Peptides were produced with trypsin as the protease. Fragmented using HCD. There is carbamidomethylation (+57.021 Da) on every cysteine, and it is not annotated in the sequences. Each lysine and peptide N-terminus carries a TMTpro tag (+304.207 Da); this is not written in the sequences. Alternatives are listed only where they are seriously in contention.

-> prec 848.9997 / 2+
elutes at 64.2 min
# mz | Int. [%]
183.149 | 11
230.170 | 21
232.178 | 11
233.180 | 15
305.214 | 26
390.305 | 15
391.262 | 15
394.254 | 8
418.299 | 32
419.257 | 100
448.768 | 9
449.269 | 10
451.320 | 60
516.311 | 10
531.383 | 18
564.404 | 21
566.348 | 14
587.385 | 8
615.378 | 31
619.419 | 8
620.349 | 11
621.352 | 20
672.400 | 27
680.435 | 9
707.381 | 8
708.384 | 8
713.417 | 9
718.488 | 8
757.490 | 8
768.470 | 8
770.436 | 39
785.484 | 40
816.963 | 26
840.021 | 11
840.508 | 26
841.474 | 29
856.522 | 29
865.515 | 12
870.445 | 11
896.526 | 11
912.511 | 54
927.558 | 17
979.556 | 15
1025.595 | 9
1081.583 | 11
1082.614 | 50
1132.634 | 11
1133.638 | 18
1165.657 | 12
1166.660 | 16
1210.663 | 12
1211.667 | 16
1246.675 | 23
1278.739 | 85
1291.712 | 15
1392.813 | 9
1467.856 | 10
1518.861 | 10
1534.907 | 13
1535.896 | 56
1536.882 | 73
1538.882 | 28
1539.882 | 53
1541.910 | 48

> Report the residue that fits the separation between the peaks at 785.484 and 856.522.
Difference 71.038, in line with alanine (A) (residue mass 71.037).

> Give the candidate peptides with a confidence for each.
NPVGIAAGFDK (very high)

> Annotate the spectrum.
y1 = 451.320 | y2 = 566.348 | y3 = 713.417 | y4 = 770.436 | y5 = 841.474 | y6 = 912.511 | y7 = 1025.595 | y8 = 1082.614 | y10 = 1278.739 | b1 = 419.257 | b2 = 516.311 | b3 = 615.378 | b4 = 672.400 | b5 = 785.484 | b6 = 856.522 | b7 = 927.558 | b10 = 1246.675 | a1 = 391.262 | a3 = 587.385 | a5 = 757.490 | tag ion = 305.214

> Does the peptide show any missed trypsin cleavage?
None were missed.

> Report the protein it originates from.
Dihydroorotate dehydrogenase (quinone), mitochondrial (Dhodh, O35435), residues 89 to 99.

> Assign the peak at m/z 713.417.
Assignment for m/z 713.417: y3, i.e. the last 3 residues (FDK), charge 1+.